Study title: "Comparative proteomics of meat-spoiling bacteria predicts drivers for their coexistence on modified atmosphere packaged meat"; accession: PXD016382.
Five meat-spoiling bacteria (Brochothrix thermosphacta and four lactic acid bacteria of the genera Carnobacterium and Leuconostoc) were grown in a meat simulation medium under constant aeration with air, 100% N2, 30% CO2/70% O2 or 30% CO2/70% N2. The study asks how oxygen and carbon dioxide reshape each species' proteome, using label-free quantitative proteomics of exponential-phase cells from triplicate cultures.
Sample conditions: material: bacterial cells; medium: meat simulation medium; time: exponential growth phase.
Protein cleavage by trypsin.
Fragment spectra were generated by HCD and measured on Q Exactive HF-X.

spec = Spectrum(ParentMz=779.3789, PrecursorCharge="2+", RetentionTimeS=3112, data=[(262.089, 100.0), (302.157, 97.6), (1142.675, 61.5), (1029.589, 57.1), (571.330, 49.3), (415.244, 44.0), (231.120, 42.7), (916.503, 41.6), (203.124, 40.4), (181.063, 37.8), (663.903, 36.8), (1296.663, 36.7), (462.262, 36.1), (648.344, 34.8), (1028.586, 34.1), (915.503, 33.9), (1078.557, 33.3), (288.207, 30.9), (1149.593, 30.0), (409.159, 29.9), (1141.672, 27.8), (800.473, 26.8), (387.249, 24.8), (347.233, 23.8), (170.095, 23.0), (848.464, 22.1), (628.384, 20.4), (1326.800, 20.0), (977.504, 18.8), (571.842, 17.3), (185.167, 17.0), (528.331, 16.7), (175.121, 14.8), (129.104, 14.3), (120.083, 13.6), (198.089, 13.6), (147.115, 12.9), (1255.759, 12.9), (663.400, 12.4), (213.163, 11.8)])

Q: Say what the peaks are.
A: 147.115 y1+; 347.233 y3+; 462.262 y4+; 648.344 y5+; 848.464 y7+; 977.504 y8+; 1078.557 y9+; 1149.593 y10+; 1296.663 y11+; 262.089 b2+; 409.159 b3+; 129.104 y1-H2O+; 198.089 b2-CH4SO+; 120.083 F immonium

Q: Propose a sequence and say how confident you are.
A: NM(ox)FATESIWN(deam)SIK (prob. 99%)

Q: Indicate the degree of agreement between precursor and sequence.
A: The theoretical m/z is 779.3663, which gives an error of +16.1 ppm.

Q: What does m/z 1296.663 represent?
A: m/z 1296.663 is due to y11+, that is, the last 11 residues (FATESIWNSIK), charge 1+.

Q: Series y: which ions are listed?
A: y1, y3, y4, y5, y7, y8, y9, y10 and y11.

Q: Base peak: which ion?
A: That peak, m/z 262.089, is b2+: the first 2 residues (NM), charge 1+.